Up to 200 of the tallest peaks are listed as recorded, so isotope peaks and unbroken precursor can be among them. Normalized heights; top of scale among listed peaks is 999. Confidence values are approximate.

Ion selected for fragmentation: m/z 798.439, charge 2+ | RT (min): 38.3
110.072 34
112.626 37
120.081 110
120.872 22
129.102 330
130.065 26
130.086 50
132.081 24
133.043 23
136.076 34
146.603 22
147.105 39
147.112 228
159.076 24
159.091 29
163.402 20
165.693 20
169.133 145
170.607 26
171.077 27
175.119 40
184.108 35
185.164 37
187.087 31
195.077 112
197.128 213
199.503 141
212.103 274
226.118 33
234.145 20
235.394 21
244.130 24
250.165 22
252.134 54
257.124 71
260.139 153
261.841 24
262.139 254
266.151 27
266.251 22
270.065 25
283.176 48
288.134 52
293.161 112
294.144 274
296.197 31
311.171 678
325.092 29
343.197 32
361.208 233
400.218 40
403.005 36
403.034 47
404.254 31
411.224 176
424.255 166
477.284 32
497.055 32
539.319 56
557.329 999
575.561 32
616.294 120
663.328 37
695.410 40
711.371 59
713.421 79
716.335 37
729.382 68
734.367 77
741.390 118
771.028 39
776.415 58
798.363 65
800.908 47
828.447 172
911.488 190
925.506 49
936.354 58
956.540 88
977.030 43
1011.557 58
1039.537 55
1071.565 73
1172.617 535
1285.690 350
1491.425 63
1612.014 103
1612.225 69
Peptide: NPVITDKDGVPVVDK, probability 99%
Chemical formula: C70H118N18O24 | Explained intensity: 67% | Bond coverage: 11 of 14 | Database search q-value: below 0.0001 | Measured neutral mass: 1594.863 Da | Residues the ladder does not order: N1-P2, G9-V10, P11-V12
Fragment matches: y(1)-H2O (129.102) | y(1)-NH3 (130.086) | y(1) (147.112) | PV-CO internal (169.133) | a(2) (184.108) | b(2)-NH3 (195.077) | PV internal (197.128) | b(2) (212.103) | y(2)-H2O (244.130) | y(2) (262.139) | a(3) (283.176) | b(3)-H2O (293.161) | b(3)-NH3 (294.144) | VPV internal (296.197) | b(3) (311.171) | y(3)-H2O (343.197) | y(3) (361.208) | KDGV internal (400.218) | PVVD internal (411.224) | b(4) (424.255) | y(5)-H2O (539.319) | y(5) (557.329) | y(7)-H2O (695.410) | y(7) (713.421) | y(8) (828.447) | y(9) (956.540) | b(10) (1039.537) | y(10) (1071.565) | y(11) (1172.617) | y(12) (1285.690)

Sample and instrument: Source organism: Schistosoma mansoni. The proteins had been digested by trypsin.